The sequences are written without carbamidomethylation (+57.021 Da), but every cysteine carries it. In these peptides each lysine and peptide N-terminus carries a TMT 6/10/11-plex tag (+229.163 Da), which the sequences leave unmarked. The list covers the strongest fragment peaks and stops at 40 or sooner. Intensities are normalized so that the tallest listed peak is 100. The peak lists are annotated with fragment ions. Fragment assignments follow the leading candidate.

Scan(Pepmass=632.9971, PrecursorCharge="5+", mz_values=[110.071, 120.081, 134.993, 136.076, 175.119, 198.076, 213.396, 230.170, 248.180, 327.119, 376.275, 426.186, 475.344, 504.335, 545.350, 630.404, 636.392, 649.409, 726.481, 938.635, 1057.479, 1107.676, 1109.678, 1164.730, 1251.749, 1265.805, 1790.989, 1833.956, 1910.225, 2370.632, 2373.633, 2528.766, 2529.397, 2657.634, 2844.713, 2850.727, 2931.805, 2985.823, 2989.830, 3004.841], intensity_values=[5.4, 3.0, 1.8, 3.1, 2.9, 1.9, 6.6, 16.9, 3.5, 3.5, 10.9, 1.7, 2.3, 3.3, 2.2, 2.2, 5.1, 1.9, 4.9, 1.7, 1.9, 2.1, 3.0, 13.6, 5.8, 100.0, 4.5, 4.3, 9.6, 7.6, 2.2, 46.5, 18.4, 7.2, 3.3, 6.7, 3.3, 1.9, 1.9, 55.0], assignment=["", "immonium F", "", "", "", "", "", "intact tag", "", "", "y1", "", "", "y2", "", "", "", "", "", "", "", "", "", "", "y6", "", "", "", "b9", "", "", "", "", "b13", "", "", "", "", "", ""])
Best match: IKKPEGKPDQKFDQK (weak, 60%)

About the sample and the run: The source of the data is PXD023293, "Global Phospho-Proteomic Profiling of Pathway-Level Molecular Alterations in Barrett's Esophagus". Origin (species): Homo sapiens. Cleaved with trypsin. Spectra from Q Exactive HF-X. Fragment m/z values are singly charged equivalents where a charge could be assigned, and as recorded otherwise.